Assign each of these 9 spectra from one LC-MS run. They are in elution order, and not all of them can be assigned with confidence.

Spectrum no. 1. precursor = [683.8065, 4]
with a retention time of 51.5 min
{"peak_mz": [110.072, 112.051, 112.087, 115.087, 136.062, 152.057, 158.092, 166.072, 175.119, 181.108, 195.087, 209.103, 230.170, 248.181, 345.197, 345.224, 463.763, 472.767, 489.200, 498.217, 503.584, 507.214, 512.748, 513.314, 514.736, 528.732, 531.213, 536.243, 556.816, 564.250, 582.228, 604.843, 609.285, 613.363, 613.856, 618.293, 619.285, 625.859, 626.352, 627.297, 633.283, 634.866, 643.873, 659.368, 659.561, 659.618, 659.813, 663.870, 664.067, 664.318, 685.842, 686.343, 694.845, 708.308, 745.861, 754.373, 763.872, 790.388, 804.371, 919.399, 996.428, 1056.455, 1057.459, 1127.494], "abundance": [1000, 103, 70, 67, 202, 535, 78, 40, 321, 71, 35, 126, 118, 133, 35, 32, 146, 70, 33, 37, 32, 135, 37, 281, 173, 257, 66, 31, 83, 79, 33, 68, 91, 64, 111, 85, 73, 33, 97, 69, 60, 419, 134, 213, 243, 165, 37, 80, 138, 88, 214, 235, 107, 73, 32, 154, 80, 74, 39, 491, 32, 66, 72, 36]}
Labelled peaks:
y1 +R 175.119
y3 +GL 345.224
y5 +PA 513.314
y9++ 512.748
b1 +(tmt)-D 345.197
b4 +SEG 618.293
b5 +W 804.371
b6 +D 919.399
b7 +H 1056.455
b7++ 528.732
b8 +A 1127.494
b8++ 564.250
y1-NH3 158.092
y9-H3PO4++ 463.763
y15-H3PO4++ 685.842
y16-H3PO4++ 754.373
Imm-H 110.072
Imm-R-NH3 112.087
intact tag 230.170
y15-H3PO4++ iso1 686.343
b7 iso1 1057.459
Hits:
#1 (tmt)-DSEGWDHAHGGGTGDTSRS(ph)PAGLR | 65%
#2 (tmt)-DSEGWDHAHGGGTGDTS(ph)RSPAGLR | 15%
#3 (tmt)-DSEGWDHAHGGGTGDT(ph)SRSPAGLR | 10%
Too few site-determining ions to place the modification firmly.

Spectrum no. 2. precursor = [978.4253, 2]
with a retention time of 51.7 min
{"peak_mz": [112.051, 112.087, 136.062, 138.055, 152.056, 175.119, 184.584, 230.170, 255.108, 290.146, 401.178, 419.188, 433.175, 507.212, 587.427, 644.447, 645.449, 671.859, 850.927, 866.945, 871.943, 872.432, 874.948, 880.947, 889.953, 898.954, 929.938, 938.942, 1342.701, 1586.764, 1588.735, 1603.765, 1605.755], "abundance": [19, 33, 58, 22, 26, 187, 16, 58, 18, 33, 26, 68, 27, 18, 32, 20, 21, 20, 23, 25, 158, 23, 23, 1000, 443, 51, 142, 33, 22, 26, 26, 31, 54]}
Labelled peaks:
y1 +R 175.119
y2 +D 290.146
y3 +E 419.188
b1 +(tmt)-K(tmt) 587.427
b2 +G 644.447
y3-H2O 401.178
Imm-R-NH3 112.087
intact tag 230.170
Hits:
#1 (tmt)-K(tmt)GS(ph)SEES(ph)VDEDR | 30%
#2 (tmt)-K(tmt)GSS(ph)EES(ph)VDEDR | 30%
#3 (tmt)-K(tmt)GS(ph)S(ph)EESVDEDR | 25%
Too few site-determining ions to place the modification firmly.

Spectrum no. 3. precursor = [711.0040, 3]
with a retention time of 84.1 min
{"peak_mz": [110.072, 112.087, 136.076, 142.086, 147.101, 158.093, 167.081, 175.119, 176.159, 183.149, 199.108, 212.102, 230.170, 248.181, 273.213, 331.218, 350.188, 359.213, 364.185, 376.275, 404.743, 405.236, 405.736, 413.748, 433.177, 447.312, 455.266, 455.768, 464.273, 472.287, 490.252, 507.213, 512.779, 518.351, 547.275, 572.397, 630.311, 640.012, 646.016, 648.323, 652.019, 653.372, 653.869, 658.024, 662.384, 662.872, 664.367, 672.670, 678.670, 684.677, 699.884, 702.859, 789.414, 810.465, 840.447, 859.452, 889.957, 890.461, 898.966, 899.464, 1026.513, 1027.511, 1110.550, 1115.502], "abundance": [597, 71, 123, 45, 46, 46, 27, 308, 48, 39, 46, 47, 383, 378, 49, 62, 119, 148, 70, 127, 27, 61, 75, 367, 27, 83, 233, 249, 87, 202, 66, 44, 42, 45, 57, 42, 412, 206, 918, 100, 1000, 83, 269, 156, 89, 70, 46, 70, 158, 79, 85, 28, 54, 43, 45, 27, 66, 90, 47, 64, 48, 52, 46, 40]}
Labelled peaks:
y1 +R 175.119
y4 +PVT 472.287
y7++ +PTR 413.748
b1 +(tmt)-E 359.213
b2 +M 490.252
b3 +G 547.275
y1-NH3 158.093
y7-H2O++ 404.743
y7-NH3++ 405.236
y9-H3PO4++ 512.779
y12-H3PO4++ 653.372
b4-H3PO4 630.311
b6-H3PO4 840.447
b8-H3PO4 1026.513
a1 331.218
Imm-R-NH3 112.087
intact tag 230.170
b8-H3PO4 iso1 1027.511
Hits:
#1 (tmt)-EMGT(ph)PLADT(ph)PTRPVTR | 95%

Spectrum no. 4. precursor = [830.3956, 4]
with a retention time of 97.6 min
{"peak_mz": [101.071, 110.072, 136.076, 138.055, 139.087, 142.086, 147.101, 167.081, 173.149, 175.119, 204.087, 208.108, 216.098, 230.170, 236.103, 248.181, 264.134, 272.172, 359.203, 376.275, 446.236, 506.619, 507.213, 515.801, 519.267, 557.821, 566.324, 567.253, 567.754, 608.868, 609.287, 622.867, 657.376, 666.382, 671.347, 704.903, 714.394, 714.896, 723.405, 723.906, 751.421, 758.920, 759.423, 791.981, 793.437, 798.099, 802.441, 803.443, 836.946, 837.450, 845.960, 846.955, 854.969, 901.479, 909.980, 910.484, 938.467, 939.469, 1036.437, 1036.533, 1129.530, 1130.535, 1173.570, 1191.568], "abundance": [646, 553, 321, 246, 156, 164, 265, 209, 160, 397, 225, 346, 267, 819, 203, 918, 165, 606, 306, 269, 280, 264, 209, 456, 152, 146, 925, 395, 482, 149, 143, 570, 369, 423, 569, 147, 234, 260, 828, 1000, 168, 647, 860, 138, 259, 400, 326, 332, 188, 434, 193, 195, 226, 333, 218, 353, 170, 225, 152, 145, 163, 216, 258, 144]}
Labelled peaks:
y1 +R 175.119
y2 +P 272.172
y3 +S 359.203
y4 +S 446.236
y6 +PQ 671.347
y9 +PTS(ph) 1036.437
y10++ +P 567.253
b5++ 515.801
b6++ +T 566.324
b7++ +I 622.867
b8++ +S 666.382
b9++ +N 723.405
b10++ +A 758.920
b11++ +S 802.441
b12++ +S 845.960
b13++ +Q 909.980
y9-H3PO4 938.467
b8-H2O++ 657.376
b9-H2O++ 714.394
b9-NH3++ 714.896
b11-H2O++ 793.437
b12-H2O++ 836.946
SQ internal 216.098
Imm-Q 101.071
intact tag 230.170
y10++ iso1 567.754
b9++ iso1 723.906
b10++ iso1 759.423
b13++ iso1 910.484
Hits:
#1 (tmt)-K(tmt)QAEDTISNASSQLSS(ph)PPTS(ph)PQSSPR | 75%
#2 (tmt)-K(tmt)QAEDTISNASSQLS(ph)SPPTS(ph)PQSSPR | 15%
#3 (tmt)-K(tmt)QAEDTISNASSQLSS(ph)PPT(ph)SPQSSPR | 5%
Too few site-determining ions to place the modification firmly.

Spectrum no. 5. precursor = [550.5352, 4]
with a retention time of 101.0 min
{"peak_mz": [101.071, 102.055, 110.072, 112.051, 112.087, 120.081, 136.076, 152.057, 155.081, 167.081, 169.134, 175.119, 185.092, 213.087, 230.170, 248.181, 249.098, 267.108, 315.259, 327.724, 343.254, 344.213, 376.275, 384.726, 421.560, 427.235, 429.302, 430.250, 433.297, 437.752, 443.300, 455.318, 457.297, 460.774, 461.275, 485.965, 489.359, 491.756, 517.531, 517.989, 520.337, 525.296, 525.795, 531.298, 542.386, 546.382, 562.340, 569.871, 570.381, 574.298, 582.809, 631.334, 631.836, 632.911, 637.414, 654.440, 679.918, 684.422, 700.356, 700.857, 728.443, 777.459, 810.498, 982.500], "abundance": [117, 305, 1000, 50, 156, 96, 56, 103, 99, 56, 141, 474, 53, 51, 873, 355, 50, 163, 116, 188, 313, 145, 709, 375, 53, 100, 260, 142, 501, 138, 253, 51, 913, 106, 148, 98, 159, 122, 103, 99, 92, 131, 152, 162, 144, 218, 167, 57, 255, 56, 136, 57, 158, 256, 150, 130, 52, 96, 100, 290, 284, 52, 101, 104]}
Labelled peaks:
y1 +R 175.119
y5 654.440
y5++ 327.724
y7++ +HE 460.774
y8++ +E 525.296
y9++ +D 582.809
y10++ +P 631.334
b1 +(tmt)-L 343.254
b2 +N 457.297
b3 +I 570.381
b4 +N 684.422
y5-NH3 637.414
y9-NH3++ 574.298
a1 315.259
a2 429.302
a3 542.386
Imm-E 102.055
Imm-H 110.072
Imm-R-NH3 112.087
intact tag 230.170
y8++ iso1 525.795
Hits:
#1 (tmt)-LNINSS(ph)PDEHEPLLRR | 75%
#2 (tmt)-LNINS(ph)SPDEHEPLLRR | 25%
Too few site-determining ions to place the modification firmly.

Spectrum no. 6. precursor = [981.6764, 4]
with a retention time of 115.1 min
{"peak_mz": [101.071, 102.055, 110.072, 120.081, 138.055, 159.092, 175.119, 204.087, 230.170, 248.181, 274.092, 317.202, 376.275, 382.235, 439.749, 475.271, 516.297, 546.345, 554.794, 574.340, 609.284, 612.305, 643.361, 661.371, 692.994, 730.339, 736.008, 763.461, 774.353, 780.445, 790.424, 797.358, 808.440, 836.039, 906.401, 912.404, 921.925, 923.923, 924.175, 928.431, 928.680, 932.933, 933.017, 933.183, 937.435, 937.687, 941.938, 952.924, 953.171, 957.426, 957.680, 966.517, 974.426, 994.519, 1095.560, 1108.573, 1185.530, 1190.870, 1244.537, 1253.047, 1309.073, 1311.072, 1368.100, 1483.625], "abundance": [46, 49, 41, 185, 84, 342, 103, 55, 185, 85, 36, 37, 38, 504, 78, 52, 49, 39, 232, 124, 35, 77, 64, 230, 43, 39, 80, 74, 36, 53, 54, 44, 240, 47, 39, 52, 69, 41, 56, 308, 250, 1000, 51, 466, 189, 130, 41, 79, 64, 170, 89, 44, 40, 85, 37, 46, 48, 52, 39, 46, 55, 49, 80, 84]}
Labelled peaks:
y1 +R 175.119
y5 763.461
y5++ 382.235
y6++ +D 439.749
y8 +TE 1108.573
y8++ 554.794
y9++ +D 612.305
b1 +(tmt)-S 317.202
b3 +TG 475.271
b4 +V 574.340
b5 +S 661.371
b6 +F 808.440
b7 +W 994.519
b8 +T 1095.560
y14-H2O++ 957.426
b5-H2O 643.361
b6-H2O 790.424
a4 546.345
a6 780.445
Imm-Q 101.071
Imm-E 102.055
Imm-F 120.081
Imm-W 159.092
intact tag 230.170
Hits:
#1 (tmt)-STGVSFWTQDS(ph)DENEQERQS(ph)DTEDGSSK(tmt)R | 80%
#2 (tmt)-STGVSFWT(ph)QDSDENEQERQS(ph)DTEDGSSK(tmt)R | 5%
#3 none of these | 15%
Too few site-determining ions to place the modification firmly.

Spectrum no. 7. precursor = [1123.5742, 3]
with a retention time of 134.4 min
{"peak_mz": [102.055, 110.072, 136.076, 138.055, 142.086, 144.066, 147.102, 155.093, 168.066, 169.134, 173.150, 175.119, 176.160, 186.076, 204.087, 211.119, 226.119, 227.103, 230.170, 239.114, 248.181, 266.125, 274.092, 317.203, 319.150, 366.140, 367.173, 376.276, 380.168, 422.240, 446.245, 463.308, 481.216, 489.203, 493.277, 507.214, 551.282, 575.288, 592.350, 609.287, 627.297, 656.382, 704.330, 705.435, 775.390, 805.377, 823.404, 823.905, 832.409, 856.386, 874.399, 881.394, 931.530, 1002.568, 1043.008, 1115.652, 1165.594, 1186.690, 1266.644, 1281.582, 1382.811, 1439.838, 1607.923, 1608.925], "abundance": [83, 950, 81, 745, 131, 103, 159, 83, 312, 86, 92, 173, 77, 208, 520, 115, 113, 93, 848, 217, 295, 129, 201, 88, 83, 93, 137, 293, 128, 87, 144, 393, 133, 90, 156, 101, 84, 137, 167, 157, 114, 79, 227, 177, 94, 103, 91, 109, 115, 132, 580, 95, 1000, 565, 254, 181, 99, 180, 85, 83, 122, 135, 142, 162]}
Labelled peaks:
y1 +K(tmt) 376.276
y2 +S 463.308
y3 +E 592.350
y4 +L 705.435
y6 +PE 931.530
y7 +A 1002.568
y8 +I 1115.652
y9 +A 1186.690
y11 +PV 1382.811
y12 +G 1439.838
y14 +PA 1607.923
b1 +(tmt)-S 317.203
b2 +E 446.245
b3 +E 575.288
b4 +E 704.330
b5 +T 805.377
b9 1281.582
b13++ 881.394
y7-NH3++ 493.277
b6-H3PO4 874.399
b12-H3PO4++ 775.390
b13-H3PO4++ 832.409
TH-CO internal 211.119
PAG internal 226.119
PE internal 227.103
TH internal 239.114
HQ internal 266.125
THQ internal 367.173
HQN internal 380.168
PAGPV internal 422.240
THQN internal 481.216
Imm-E 102.055
Imm-H 110.072
intact tag 230.170
y14 iso1 1608.925
Hits:
#1 (tmt)-SEEETS(ph)PLVTHQNPAGPVAIAPELESK(tmt) | 98%

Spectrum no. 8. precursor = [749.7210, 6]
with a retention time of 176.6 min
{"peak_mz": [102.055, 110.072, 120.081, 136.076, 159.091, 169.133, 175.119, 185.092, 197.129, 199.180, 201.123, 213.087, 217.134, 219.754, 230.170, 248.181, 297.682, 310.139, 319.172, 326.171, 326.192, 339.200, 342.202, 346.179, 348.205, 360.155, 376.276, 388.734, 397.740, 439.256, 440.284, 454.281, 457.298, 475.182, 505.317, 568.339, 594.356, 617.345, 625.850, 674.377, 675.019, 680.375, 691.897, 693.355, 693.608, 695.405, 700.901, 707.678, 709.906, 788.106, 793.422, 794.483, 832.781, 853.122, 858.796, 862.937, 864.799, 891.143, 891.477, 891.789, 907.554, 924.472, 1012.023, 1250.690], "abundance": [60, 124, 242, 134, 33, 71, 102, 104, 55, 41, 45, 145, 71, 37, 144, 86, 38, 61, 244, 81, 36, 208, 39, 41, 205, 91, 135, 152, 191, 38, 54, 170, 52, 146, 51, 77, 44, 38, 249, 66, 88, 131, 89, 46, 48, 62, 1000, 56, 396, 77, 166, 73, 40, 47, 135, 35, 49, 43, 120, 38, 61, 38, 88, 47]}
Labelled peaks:
y1 +R 175.119
y3 +SG 319.172
y10++ 680.375
y12++ +PE 793.422
y16+++ 707.678
b2 +(tmt)-IN 457.298
b3 +H 594.356
b3++ 297.682
b4 +T 695.405
b4++ 348.205
b5++ +V 397.740
b6 +I 907.554
b6++ 454.281
b8++ +LD 568.339
b9 +D 1250.690
b9++ 625.850
b10++ +P 674.377
b13++ +FDD 862.937
y16-H3PO4++ 1012.023
b4-H2O++ 339.200
b5-H2O++ 388.734
DP-CO internal 185.092
TV internal 201.123
DP internal 213.087
DPP internal 310.139
PDL internal 326.171
ILD internal 342.202
DPF internal 360.155
PDLL internal 439.256
DDPF internal 475.182
Imm-E 102.055
Imm-H 110.072
Imm-F 120.081
intact tag 230.170
Hits:
#1 (tmt)-INHTVILDDPFDDPPDLLIPDRS(ph)PEPTK(tmt)EQLDSGR | 90%

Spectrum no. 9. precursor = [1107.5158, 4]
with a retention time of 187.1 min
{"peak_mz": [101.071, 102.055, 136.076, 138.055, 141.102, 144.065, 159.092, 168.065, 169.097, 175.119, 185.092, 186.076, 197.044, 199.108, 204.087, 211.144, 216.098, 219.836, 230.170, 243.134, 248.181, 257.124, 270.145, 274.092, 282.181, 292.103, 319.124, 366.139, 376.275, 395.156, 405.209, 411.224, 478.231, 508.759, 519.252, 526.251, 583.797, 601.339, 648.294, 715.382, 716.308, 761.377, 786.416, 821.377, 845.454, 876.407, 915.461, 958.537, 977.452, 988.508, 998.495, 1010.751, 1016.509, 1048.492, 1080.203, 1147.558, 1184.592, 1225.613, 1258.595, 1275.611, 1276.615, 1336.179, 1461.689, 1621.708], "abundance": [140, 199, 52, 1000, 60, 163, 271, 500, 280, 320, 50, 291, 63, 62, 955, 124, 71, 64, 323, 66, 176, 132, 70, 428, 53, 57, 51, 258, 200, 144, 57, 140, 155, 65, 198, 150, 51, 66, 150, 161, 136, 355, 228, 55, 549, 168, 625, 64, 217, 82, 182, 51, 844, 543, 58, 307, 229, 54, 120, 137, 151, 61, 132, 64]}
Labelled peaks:
y1 +R 175.119
y3 +TE 405.209
y4 +N 519.252
y5 +E 648.294
y6 +I 761.377
y7 +D 876.407
y8 +T 977.452
y9 +A 1048.492
y10 +V 1147.558
y11 +Q 1275.611
y12 +W 1461.689
b3 +(tmt)-IEE 601.339
b4 +N 715.382
b5 +A 786.416
b6 +E 915.461
b7 +T 1016.509
b9 +PA 1184.592
y11-NH3 1258.595
b7-H2O 998.495
a7 988.508
PA-CO internal 141.102
PA internal 169.097
TP internal 199.108
PL internal 211.144
SQ internal 216.098
LE internal 243.134
QQ internal 257.124
TPA internal 270.145
PAL internal 282.181
PALE internal 411.224
PALED internal 526.251
Imm-Q 101.071
Imm-E 102.055
Imm-W 159.092
intact tag 230.170
y11 iso1 1276.615
Hits:
#1 (tmt)-IEENAETPALEDSLSS(ph)PLESQQQC(cam)WQVATDIENTER | 50%
#2 (tmt)-IEENAETPALEDS(ph)LSSPLESQQQC(cam)WQVATDIENTER | 20%
#3 (tmt)-IEENAETPALEDSLS(ph)SPLESQQQC(cam)WQVATDIENTER | 15%
#4 (tmt)-IEENAETPALEDSLSSPLES(ph)QQQC(cam)WQVATDIENTER | 15%
Too few site-determining ions to place the modification firmly.

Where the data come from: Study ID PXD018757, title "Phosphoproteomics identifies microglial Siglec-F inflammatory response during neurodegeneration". Sample from Mus musculus. Sample details: method: TMT labelled, phosphopeptide enrichment, LC-MS/MS. Protease used: trypsin. Precursors were fragmented using HCD.